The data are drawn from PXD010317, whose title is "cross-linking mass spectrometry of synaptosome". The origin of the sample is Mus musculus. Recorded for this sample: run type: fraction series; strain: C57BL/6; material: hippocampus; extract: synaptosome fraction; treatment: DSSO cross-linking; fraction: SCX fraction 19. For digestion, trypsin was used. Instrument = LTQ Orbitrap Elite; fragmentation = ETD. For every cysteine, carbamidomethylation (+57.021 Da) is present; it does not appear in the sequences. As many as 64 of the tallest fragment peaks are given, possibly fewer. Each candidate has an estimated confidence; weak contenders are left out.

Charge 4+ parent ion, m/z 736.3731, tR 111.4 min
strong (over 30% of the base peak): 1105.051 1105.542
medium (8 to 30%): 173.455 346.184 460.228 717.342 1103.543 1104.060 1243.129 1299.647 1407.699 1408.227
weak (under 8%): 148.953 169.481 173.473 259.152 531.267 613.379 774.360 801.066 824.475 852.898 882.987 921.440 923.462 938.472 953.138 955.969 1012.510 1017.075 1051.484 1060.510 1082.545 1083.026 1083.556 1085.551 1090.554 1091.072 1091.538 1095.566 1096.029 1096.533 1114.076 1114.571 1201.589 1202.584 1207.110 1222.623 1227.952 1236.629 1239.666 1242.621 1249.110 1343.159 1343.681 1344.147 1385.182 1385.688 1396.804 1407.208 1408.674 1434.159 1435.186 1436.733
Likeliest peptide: ASRPIANPNPGFRQQLEEFGWANSQK
Confidence: 99%
PTMs: none
Chemical formula: C130H196N40O39
Calculated monoisotopic mass: 2941.4583 Da
Precursor error: +1.7 ppm
Explained intensity: 32%
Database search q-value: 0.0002
Species: Mus musculus
Neutral mass: 2941.463 Da
Peak identities:
  259.152 z_2
  346.184 z_3
  460.228 z_4
  531.267 z_5
  717.342 z_6
  774.360 z_7
  921.440 z_8
  852.898 z_14++
  1060.510 z_18++
  1201.589 z_21++
  923.462 z_24+++
  613.379 c_6
  824.475 c_8
  1239.666 c_12
  882.987 c_16++
  1085.551 c_19++
  1114.076 c_20++
  1207.110 c_21++
  1242.621 c_22++
  1299.647 c_23++
  1343.159 c_24++
  1407.208 c_25++
  938.472 c_25+++
  1051.484 z_9+H
  1114.571 c_20++ isotope
  1243.129 c_22++ isotope
  1407.699 c_25++ isotope